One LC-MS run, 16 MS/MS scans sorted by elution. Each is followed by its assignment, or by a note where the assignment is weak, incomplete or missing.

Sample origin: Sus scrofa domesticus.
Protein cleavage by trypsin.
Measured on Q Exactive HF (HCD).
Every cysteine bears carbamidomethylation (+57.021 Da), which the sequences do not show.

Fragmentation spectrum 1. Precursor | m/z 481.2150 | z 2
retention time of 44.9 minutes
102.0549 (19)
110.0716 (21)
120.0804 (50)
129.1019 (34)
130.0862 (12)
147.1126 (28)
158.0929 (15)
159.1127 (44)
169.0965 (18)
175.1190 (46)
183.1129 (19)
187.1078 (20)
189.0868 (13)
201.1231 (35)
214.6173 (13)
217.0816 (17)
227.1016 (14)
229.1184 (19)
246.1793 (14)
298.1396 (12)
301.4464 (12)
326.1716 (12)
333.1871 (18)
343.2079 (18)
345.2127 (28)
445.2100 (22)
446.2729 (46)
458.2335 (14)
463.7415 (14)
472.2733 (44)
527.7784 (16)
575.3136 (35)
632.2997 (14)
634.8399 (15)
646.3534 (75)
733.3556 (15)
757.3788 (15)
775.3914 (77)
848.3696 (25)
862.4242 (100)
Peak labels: none
Top hit: unassigned

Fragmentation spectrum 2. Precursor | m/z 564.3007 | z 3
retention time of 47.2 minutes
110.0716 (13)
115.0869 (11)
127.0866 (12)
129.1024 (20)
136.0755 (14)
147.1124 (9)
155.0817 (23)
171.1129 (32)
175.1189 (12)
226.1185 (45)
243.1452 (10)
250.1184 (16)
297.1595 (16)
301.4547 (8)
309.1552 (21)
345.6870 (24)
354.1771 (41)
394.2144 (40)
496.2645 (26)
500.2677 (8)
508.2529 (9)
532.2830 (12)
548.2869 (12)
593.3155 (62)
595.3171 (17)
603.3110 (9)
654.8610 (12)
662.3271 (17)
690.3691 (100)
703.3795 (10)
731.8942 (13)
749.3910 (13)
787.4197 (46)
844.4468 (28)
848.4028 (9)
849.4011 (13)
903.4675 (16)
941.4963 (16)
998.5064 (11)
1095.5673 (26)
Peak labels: none
Top hit: no reliable match

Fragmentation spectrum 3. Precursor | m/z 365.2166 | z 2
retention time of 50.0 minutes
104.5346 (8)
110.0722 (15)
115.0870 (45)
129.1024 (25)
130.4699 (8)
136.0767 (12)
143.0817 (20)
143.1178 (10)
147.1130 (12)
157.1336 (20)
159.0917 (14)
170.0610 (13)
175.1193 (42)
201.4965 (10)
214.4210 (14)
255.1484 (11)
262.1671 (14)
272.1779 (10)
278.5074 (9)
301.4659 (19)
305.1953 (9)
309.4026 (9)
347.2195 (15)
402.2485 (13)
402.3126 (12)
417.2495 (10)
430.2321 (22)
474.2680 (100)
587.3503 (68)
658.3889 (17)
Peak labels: {"y4": 474.2680, "y5": 587.3503, "a2": 115.0870, "y1": 175.1193, "b2": 143.0817, "y6": 658.3889, "y3": 417.2495}
Top hit: AALGLER (confidence 85%) or none of these (confidence 15%)
Chemical formula: C31H56N10O10; Calculated monoisotopic mass: 728.4181 Da; Residues the ladder does not order: L5-E6

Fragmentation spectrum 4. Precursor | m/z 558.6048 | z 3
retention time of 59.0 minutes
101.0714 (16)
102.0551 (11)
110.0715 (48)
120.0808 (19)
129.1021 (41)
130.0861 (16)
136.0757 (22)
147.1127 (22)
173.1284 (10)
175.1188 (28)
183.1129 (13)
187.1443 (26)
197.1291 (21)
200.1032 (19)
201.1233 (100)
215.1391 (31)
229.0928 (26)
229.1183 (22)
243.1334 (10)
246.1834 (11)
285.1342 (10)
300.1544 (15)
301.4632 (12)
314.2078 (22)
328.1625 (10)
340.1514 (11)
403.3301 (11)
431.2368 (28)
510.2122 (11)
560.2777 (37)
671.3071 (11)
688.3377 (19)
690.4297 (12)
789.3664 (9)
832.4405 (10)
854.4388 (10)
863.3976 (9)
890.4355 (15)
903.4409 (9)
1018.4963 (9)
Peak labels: none
Top hit: unidentified

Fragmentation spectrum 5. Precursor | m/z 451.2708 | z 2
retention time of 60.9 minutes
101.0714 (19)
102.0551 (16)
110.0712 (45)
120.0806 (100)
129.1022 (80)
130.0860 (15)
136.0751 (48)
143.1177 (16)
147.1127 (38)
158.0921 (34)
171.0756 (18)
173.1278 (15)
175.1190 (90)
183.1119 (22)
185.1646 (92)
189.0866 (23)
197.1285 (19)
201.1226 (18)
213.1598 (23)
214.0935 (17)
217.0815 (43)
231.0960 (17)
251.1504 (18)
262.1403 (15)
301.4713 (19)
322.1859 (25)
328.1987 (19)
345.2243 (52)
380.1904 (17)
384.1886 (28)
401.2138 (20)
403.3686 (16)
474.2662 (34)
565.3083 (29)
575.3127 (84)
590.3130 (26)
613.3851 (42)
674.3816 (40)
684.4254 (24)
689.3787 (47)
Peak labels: {"a2": 185.1646, "y1-H2O": 129.1022, "y6": 689.3787, "y1": 147.1127, "y5": 590.3130, "b2": 213.1598, "y1-NH3": 130.0860, "y2": 262.1403}
Top hit: LVVTNLDK (confidence 70%) or none of these (confidence 30%)

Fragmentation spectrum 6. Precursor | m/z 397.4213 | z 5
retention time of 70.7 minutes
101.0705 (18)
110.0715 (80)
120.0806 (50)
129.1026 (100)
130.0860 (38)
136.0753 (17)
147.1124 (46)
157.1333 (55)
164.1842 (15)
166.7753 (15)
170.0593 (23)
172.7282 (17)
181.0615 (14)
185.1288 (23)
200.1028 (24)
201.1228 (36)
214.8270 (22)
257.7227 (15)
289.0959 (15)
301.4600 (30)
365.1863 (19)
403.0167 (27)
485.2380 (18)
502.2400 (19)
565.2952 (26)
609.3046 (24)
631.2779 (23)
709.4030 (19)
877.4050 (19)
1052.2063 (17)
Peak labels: none
Top hit: none found

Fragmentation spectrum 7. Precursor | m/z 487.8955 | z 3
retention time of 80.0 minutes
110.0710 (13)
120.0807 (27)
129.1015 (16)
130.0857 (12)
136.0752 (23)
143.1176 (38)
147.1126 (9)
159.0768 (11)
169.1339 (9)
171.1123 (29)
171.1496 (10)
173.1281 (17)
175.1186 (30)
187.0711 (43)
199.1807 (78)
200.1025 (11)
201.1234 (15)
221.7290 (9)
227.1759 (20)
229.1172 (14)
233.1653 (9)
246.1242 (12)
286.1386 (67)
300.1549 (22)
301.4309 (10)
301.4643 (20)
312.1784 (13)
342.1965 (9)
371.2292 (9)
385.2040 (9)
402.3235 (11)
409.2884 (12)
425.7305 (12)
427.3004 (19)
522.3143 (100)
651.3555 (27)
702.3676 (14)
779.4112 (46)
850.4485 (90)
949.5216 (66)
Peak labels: none
Top hit: no confident match

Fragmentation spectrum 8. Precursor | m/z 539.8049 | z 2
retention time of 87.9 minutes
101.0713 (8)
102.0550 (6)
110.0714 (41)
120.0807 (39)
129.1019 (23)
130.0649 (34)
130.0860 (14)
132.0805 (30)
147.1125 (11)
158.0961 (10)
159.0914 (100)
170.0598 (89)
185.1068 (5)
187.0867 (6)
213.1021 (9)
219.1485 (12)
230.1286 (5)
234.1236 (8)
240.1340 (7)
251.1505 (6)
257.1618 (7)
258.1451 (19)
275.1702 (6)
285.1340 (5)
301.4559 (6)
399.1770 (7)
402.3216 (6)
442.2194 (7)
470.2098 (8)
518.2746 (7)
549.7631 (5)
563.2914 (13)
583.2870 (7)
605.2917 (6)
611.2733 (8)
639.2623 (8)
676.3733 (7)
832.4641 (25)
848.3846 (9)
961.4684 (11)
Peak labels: {"Imm-F": 120.0807, "y7": 832.4641, "y4": 563.2914, "a2": 219.1485, "Imm-Q": 101.0713, "y5": 676.3733}
Top hit: FVGVIPQYR (confidence 75%) or none of these (confidence 25%)

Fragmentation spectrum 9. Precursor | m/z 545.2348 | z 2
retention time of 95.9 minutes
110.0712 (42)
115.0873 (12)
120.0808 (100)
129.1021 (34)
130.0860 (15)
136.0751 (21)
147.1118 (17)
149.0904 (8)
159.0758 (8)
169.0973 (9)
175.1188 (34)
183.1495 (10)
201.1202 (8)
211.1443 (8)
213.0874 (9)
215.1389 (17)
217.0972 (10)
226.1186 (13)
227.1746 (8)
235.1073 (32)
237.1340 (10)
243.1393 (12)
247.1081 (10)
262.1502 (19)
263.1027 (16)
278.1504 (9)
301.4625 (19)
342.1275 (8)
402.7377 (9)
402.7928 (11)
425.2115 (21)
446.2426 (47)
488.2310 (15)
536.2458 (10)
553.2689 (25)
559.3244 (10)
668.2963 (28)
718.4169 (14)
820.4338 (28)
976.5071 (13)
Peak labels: {"Imm-F": 120.0808, "y1": 175.1188, "y5": 668.2963, "y4": 553.2689, "Imm-Y": 136.0751, "y3": 425.2115, "y2": 262.1502, "y4-NH3": 536.2458, "a2": 247.1081}
Top hit: (pyro)-QYFDQYSR (confidence 90%)
Chemical formula: C50H64N12O16; Calculated monoisotopic mass: 1088.4563 Da; Residues the ladder does not order: Q1-F3

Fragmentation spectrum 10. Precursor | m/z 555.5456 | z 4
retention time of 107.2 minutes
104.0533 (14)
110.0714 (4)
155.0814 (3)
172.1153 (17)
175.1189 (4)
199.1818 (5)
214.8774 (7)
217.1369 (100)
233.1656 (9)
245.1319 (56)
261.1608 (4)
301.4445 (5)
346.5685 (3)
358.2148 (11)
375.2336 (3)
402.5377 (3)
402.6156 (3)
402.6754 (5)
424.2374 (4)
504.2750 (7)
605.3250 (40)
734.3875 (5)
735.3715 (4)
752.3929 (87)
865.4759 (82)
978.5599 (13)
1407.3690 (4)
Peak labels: none
Top hit: no confident match
Several fragments fit a peptide of similar m/z: MLLFTEVTR [z=2] - y1 175.1189, b2 245.1319, b3 358.2148, y3 375.2336, y4 504.2750, y5 605.3250, b6 735.3715, y6 752.3929, y7 865.4759, y8 978.5599

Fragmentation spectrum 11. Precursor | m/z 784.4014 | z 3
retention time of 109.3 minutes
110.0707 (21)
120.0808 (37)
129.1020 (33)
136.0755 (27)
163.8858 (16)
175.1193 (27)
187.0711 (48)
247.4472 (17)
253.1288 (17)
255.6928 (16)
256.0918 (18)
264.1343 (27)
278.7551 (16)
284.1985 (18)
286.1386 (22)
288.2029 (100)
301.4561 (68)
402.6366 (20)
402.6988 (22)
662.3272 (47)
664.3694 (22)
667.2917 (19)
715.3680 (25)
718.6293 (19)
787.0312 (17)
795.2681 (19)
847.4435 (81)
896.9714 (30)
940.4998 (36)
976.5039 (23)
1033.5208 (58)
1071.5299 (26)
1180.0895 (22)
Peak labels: {"y2": 288.2029, "y15 2+": 847.4435, "y19 2+": 1033.5208, "b2": 187.0711, "y17 2+": 940.4998, "y16 2+": 896.9714, "y1": 175.1193, "b3": 286.1386}
Top hit: GEVDASVPELEGDLRGPQVDIR (confidence 90%)
Chemical formula: C99H163N29O37; Calculated monoisotopic mass: 2350.1765 Da; Residues the ladder does not order: G1-E2, D4-A5, P8-D20

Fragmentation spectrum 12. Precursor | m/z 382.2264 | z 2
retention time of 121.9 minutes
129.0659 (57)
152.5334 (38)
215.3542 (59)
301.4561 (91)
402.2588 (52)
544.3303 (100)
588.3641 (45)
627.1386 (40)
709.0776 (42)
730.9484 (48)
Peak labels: none
Top hit: not identified

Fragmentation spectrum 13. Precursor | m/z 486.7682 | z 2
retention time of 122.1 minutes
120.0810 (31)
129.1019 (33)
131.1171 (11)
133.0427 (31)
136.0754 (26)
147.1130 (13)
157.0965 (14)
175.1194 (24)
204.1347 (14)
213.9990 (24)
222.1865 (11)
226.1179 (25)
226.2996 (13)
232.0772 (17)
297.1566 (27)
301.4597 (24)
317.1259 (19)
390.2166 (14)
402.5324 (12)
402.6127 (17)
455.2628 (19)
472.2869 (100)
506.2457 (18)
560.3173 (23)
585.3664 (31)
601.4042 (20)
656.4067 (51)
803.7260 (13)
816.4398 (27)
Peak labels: {"y4": 472.2869, "y6": 656.4067, "a1": 133.0427, "y5": 585.3664, "y1": 175.1194, "y4-NH3": 455.2628, "b3": 317.1259}
Top hit: CGVALSIPR (confidence 80%) or none of these (confidence 20%)

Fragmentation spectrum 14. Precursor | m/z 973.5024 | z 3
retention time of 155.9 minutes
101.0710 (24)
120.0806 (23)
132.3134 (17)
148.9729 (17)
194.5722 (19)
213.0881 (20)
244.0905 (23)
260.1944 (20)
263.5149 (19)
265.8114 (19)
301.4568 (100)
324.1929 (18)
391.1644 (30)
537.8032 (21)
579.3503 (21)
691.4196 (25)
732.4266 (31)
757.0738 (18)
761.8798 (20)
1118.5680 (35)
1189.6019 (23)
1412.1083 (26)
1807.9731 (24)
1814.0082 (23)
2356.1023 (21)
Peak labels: none
Top hit: none found

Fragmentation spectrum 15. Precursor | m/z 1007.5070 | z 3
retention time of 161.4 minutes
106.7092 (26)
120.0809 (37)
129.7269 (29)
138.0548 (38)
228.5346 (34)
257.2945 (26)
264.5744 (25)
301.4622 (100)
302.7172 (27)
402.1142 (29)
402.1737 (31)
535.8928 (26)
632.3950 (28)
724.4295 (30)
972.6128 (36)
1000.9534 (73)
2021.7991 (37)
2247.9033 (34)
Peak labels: none
Top hit: no reliable match

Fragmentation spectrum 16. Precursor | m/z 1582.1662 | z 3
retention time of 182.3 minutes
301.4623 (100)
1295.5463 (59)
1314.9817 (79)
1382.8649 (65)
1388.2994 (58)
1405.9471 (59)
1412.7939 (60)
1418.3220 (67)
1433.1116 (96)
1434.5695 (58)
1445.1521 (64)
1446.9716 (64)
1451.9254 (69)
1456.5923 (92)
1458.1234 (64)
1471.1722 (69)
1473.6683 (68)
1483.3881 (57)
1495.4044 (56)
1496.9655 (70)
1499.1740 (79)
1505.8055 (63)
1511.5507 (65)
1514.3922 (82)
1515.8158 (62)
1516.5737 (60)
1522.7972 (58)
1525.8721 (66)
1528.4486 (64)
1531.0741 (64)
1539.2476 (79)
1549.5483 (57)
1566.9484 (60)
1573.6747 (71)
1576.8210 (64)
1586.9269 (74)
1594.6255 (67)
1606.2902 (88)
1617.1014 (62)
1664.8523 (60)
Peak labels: none
Top hit: unknown